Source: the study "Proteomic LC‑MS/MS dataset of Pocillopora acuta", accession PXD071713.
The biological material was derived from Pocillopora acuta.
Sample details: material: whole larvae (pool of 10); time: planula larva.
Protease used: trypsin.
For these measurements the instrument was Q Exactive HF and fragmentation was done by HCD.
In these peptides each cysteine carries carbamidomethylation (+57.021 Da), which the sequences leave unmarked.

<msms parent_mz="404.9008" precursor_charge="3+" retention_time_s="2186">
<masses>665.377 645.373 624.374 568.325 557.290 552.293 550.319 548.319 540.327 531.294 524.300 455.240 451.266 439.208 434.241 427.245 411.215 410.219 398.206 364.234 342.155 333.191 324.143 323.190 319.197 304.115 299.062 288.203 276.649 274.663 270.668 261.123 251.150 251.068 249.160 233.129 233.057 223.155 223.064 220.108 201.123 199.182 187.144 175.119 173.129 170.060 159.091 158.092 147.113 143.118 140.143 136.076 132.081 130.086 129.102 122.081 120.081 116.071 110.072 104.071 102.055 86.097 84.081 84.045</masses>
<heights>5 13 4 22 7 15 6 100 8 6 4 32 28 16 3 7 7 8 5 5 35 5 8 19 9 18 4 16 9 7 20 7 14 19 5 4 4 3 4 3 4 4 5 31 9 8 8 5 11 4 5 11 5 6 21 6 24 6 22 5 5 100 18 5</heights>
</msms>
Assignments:
| m/z | ion |
|---|---|
| 175.119 | y1 +R |
| 288.203 | y2 +L |
| 451.266 | y3 +Y |
| 548.319 | y4 +P |
| 274.663 | y4^2+ |
| 645.373 | y5 +P |
| 323.190 | y5^2+ |
| 342.155 | b3 +GFH |
| 455.240 | b4 +L |
| 568.325 | b5 +L |
| 665.377 | b6 +P |
| 333.191 | b6^2+ |
| 158.092 | y1-NH3 |
| 434.241 | y3-NH3 |
| 531.294 | y4-NH3 |
| 324.143 | b3-H2O |
| 550.319 | b5-H2O |
| 427.245 | a4 |
| 540.327 | a5 |
| 223.155 | internal HL-CO |
| 233.129 | internal PY-CO |
| 251.150 | internal HL |
| 261.123 | internal PY |
| 364.234 | internal HLL |
| 86.097 | immonium L/I |
| 110.072 | immonium H |
| 120.081 | immonium F |
| 136.076 | immonium Y |
Peptide matches: {"GFHLLPPYLR": 0.99}
Mods: none
Calculated monoisotopic mass: 1211.6815 Da
Mass error: -0.8 ppm
Matched intensity: 65%
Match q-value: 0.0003